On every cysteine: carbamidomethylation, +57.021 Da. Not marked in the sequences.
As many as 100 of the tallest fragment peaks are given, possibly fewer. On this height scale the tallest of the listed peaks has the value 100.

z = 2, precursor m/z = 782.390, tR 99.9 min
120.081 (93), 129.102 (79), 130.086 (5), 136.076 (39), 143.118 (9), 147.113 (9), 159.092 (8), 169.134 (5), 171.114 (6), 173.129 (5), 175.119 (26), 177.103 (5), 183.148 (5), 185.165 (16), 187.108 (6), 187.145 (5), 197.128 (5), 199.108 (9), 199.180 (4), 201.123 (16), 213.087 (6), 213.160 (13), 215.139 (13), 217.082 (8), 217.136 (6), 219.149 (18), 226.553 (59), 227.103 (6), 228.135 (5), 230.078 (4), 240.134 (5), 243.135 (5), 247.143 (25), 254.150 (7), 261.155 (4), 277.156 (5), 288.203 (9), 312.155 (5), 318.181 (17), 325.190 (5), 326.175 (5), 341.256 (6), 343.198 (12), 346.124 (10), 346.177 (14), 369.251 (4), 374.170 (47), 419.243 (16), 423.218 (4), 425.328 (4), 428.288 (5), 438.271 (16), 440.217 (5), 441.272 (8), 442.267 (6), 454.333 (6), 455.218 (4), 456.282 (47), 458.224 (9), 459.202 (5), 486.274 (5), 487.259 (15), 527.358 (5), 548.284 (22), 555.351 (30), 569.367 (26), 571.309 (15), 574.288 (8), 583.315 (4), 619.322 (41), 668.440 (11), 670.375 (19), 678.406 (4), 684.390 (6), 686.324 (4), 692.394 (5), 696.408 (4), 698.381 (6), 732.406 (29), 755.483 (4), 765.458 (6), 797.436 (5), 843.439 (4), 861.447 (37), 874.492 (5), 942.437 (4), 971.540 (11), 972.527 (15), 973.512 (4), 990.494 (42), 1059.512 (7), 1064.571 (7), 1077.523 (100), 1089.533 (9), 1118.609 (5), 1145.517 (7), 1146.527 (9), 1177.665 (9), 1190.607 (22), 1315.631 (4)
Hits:
1) (-17.03)-QYVLSEEIAEMLR | confident
Elemental formula: C69H110N16O23S
Monoisotopic mass: 1562.7650 Da
Backbone bonds with an ion: 10 of 12
Protein's organism: Fervidobacterium pennivorans
Neutral mass: 1562.765 Da
Residues the ladder does not order: Q1-V3
Peak labels:
136.076,imm(Y)
175.119,y(1)
288.203,y(2)
346.124,internal SEE
346.177,a(3)
374.170,b(3)
419.243,y(3)
487.259,b(4)
548.284,y(4)
574.288,b(5)
619.322,y(5)
732.406,y(6)
843.439,y(7)-H2O
861.447,y(7)
990.494,y(8)
1059.512,y(9)-H2O
1077.523,y(9)
1190.607,y(10)

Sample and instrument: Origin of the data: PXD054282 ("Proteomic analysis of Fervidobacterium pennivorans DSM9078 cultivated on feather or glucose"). The sample under study is from Fervidobacterium pennivorans DSM 9078. Sample conditions: strain: DSM 9078; genome: CP003260. Enzyme: trypsin. MS used: Orbitrap Exploris 480.